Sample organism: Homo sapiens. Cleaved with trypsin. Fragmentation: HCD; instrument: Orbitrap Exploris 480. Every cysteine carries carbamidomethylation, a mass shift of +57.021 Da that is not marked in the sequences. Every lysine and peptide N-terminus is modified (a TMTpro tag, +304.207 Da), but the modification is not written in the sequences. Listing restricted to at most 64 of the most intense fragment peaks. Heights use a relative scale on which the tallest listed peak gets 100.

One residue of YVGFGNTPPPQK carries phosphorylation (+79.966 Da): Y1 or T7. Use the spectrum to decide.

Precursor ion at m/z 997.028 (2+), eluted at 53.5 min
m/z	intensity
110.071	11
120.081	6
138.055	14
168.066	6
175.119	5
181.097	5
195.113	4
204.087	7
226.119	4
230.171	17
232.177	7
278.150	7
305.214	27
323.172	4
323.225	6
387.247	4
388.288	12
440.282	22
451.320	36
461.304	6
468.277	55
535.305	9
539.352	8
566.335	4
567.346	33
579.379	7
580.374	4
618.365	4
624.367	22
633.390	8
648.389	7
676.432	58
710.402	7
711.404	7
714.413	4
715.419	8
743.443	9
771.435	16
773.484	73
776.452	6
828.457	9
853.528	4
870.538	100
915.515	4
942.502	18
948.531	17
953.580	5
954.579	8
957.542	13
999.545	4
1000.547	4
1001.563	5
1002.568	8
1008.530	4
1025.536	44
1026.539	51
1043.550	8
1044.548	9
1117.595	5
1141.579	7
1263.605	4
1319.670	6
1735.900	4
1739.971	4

Position of the modification: T7. Written out: YVGFGNT[+79.9663]PPPQK. A modification at T7 accounts for b1 at 468.277, b2 at 567.346 and b3 at 624.367, whereas one at Y1 does not.

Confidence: firm
Fragment ions: 870.538: y5 | 773.484: y4 | 676.432: y3 | 468.277: b1 | 1026.539: b7-H3PO4 isotope | 1025.536: b7-H3PO4 | 451.320: y1 | 567.346: b2 | 305.214: cleaved tag | 440.282: a1 | 624.367: b3 | 942.502: b6 | 771.435: b4 | 828.457: b5 | 743.443: a4 | 539.352: a2 | 579.379: y2 | 120.081: immonium F | 953.580: y6-H3PO4 | 195.113: int PP | 226.119: int PQ | 323.172: int PPQ